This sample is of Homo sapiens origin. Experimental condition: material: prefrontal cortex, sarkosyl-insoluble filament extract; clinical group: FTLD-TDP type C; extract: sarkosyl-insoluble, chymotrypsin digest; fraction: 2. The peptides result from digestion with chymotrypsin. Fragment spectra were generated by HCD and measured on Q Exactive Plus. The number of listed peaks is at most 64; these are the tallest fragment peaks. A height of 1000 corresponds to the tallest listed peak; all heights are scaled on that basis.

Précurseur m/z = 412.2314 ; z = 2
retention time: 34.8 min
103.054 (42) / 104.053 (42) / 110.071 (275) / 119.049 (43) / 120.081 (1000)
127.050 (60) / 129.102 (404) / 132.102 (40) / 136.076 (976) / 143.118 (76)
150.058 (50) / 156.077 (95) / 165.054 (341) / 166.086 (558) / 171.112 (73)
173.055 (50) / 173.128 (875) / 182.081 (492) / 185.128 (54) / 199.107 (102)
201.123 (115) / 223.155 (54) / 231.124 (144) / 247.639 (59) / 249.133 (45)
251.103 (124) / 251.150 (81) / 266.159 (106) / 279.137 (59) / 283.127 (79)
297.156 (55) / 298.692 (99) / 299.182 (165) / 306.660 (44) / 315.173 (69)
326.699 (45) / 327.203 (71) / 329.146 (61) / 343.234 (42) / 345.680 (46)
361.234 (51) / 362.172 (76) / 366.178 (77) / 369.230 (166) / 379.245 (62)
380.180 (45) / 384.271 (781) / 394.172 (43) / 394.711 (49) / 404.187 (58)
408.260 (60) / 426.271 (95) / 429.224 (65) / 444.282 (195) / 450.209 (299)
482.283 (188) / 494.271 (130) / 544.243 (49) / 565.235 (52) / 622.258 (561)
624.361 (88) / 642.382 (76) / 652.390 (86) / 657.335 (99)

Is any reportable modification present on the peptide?
Modifications to report: none.

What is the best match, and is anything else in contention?
KLTTPTY - 0.99

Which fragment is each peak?
y1 = 182.081 | y2 = 283.127 | y3 = 380.180 | b3 = 343.234 | b4 = 444.282 | b6 = 642.382 | y3-H2O = 362.172 | b4-H2O = 426.271 | immonium Y = 136.076

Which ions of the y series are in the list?
y1, y2 and y3.

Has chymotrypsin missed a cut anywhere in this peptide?
Missed cleavages: 1; C-terminal to L2.

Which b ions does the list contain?
b3, b4 and b6.

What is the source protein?
Tubulin beta-4A chain (TUBB4A, P04350), residues 216 to 222 (shared; other genes: 6).